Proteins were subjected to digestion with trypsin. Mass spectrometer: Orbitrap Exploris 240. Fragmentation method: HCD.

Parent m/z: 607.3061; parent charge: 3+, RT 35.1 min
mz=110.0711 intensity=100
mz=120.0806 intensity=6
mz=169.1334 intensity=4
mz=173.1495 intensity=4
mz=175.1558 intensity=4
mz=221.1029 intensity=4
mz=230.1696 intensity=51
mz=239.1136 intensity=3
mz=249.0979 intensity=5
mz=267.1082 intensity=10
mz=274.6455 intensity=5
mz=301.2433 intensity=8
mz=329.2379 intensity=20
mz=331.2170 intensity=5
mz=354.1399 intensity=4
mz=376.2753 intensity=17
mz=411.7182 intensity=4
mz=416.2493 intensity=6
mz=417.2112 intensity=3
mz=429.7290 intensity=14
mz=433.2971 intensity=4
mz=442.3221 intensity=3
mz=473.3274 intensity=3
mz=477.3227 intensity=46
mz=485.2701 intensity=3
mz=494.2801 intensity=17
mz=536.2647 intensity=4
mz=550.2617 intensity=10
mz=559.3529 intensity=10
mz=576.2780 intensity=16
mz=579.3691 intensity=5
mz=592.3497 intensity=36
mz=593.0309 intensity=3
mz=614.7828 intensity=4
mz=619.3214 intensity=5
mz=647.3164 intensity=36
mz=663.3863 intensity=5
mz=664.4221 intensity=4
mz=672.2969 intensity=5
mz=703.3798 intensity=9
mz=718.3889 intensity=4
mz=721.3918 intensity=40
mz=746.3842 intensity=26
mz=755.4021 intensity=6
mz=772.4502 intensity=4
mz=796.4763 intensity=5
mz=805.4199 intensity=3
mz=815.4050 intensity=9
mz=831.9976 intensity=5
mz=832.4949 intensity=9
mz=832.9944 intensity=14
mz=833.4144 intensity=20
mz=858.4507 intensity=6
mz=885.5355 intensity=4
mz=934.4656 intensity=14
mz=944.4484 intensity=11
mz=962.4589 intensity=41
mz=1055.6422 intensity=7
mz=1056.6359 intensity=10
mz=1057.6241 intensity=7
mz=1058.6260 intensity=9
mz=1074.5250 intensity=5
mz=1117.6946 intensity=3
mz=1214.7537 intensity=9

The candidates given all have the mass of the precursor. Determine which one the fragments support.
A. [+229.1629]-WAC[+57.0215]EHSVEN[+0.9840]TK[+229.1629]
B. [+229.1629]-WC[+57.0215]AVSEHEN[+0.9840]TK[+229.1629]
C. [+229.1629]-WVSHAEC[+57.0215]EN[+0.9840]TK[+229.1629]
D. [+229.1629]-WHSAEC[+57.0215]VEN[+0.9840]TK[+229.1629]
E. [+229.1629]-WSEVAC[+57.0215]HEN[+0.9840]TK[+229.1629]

Answer B: [+229.1629]-WC[+57.0215]AVSEHEN[+0.9840]TK[+229.1629].

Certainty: 0.99
What each peak is:
* 110.0711 = imm(H)
* 230.1696 = intact tag
* 477.3227 = y_2+
* 962.4589 = b_6+
* 721.3918 = y_4+
* 647.3164 = b_3+
* 592.3497 = y_3+
* 746.3842 = b_4+
* 833.4144 = b_5+
* 376.2753 = y_1+
* 576.2780 = b_2+
* 934.4656 = a_6+
* 429.7290 = y_5++
* 944.4484 = b_6-H2O+
* 550.2617 = b_7++
* 267.1082 = internal EH
* 703.3798 = y_4-H2O+
* 815.4050 = b_5-H2O+
* 416.2493 = b_1+
* 858.4507 = y_5+
* 619.3214 = a_3+
* 249.0979 = internal EH-H2O
* 672.2969 = b_9++
* 1074.5250 = y_7+
* 718.3889 = a_4+
* 354.1399 = internal SEH
* 614.7828 = b_8++
* 239.1136 = internal EH-CO
* 805.4199 = a_5+